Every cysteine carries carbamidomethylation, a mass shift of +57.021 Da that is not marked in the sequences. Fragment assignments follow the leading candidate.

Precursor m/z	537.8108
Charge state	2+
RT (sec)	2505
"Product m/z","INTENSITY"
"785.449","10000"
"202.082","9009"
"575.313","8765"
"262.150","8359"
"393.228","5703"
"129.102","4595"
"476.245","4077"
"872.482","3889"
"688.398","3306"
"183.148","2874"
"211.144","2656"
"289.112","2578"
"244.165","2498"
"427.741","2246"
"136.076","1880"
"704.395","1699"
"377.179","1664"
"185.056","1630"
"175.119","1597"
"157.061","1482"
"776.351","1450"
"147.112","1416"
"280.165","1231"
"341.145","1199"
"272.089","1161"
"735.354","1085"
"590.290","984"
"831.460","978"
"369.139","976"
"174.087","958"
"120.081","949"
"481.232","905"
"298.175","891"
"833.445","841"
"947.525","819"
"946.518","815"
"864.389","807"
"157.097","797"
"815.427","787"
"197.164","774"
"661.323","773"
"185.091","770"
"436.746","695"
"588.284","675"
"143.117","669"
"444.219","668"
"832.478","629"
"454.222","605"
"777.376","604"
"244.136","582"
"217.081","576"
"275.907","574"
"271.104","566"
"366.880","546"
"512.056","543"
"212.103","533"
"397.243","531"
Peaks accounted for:
147.112: y1+
244.165: y2+
704.395: y6+
833.445: y7+
946.518: y8+
831.460: b7+
129.102: y1-H2O+
815.427: y7-H2O+
136.076: Imm-Y
947.525: y8+ 13C
Interpretation: KIEPSLYPK
How sure: 90%
Modifications: none; Theoretical neutral mass: 1073.6121 Da; Mass error: -4.7 ppm; Measured neutral mass: 1073.607 Da; Residues the ladder does not order: P4-Y7
Further peaks fit a co-eluting peptide: SNSPIVVDSR (2+), giving y1+ 175.119, b2+ 202.082, y2+ 262.150, b3+ 289.112, y3+ 377.179, y4+ 476.245, y5+ 575.313, y6+ 688.398, y7+ 785.449, y8+ 872.482

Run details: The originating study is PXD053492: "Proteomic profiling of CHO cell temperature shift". The analysed material came from Cricetulus griseus. Sample details: strain: CHO-K1 (monoclonal antibody producing); material: cells; medium: SFM-II; treatment: temperature shift to 31 °C. Digestion was done with trypsin. MS instrument: Orbitrap Eclipse | fragmentation: HCD.